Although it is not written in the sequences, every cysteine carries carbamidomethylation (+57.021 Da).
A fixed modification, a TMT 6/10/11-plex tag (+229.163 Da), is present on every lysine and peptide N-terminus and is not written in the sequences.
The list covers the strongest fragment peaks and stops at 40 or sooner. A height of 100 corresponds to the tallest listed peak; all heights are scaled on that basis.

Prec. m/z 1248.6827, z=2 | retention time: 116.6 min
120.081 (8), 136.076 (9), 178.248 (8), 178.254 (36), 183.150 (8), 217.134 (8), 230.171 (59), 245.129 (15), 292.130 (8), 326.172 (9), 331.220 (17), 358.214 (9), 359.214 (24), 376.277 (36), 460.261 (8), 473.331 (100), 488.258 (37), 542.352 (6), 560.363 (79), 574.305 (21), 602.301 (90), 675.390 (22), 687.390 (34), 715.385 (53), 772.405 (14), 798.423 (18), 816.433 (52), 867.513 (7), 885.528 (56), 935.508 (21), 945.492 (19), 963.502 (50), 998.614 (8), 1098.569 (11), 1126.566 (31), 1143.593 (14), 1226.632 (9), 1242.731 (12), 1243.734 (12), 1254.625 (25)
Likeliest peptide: EENITFYQPFLPIDSPK
Confidence: confident
Mods: only the fixed ones
Mass error: +6.2 ppm
Backbone bonds with an ion: 14 of 16
From protein: CoA-substrate-specific enzyme activase (Dhaf_2933, B8FYN3)
Residues: 783-799
Precursor neutral mass: 2495.351 Da
Peak annotations:
376.28	y1
473.33	y2
560.36	y3
675.39	y4
885.53	y6
998.61	y7
1242.73	y9
359.21	b1
488.26	b2
602.30	b3
715.39	b4
816.43	b5
963.50	b6
1126.57	b7
1254.63	b8
542.35	y3-H2O
867.51	y6-H2O
798.42	b5-H2O
945.49	b6-H2O
331.22	a1
460.26	a2
574.31	a3
687.39	a4
935.51	a6
1098.57	a7
1226.63	a8
217.13	PF-CO internal
245.13	PF internal
292.13	YQ internal
326.17	PID internal
358.21	PFL internal
120.08	F immonium
136.08	Y immonium
230.17	cleaved tag
1243.73	y9 M+1

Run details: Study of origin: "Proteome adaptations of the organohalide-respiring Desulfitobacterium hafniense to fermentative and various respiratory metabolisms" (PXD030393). Source organism: Desulfitobacterium hafniense DCB-2. Recorded for this sample: strain: DCB-2; material: cells; extract: OFF-Gel peptide fraction; fraction: 01. The digestion used trypsin. MS instrument: Orbitrap Fusion Lumos | fragmentation: HCD.